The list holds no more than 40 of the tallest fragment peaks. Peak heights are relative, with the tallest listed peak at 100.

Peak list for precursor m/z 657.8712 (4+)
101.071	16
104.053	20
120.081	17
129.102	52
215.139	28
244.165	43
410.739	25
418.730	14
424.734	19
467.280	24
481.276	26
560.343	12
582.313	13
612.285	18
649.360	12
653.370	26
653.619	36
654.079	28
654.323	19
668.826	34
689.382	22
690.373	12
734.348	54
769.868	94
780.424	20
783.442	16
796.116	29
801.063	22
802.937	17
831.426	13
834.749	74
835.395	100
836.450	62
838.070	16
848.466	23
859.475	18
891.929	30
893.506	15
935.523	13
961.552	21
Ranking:
1) ELDIQKAIIDKVAQQVFEEKGVK (good)
Modified residues: none; Molecular formula: C118H198N30O37; Calculated monoisotopic mass: 2627.4534 Da; Precursor mass error: +0.9 ppm; Bond coverage: 8 of 22; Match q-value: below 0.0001; From protein: Pyruvate, phosphate dikinase (Amuc_1974, B2UNS1); Residues: 753-775; Neutral mass: 2627.456 Da
Marked peaks:
101.071	16 imm Q
104.053	20 n/a
120.081	17 imm F
129.102	52 y1-H2O
215.139	28 a2
244.165	43 n/a
410.739	25 n/a
418.730	14 y7^2
424.734	19 n/a
467.280	24 n/a
481.276	26 n/a
560.343	12 y5
582.313	13 n/a
612.285	18 n/a
649.360	12 n/a
653.370	26 parent-H2O^4
653.619	36 parent-NH3^4
654.079	28 n/a
654.323	19 n/a
668.826	34 n/a
689.382	22 y6
690.373	12 b18^3
734.348	54 n/a
769.868	94 n/a
780.424	20 b7-H2O
783.442	16 b14^2
796.116	29 y21^3
801.063	22 n/a
802.937	17 y14^2
831.426	13 n/a
834.749	74 n/a
835.395	100 n/a
836.450	62 y7
838.070	16 n/a
848.466	23 n/a
859.475	18 y15^2
891.929	30 n/a
893.506	15 b8-H2O
935.523	13 y8
961.552	21 b17-H2O^2

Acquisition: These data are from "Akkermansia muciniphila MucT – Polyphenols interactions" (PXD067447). The specimen is from Akkermansia muciniphila ATCC BAA-835. Sample conditions: strain: MucT (ATCC BAA-835); material: cells; medium: basal medium; treatment: vehicle control; time: 12 h. The proteins were cleaved with trypsin. Mass spectrometer: Orbitrap Exploris 480. Fragmentation method: HCD.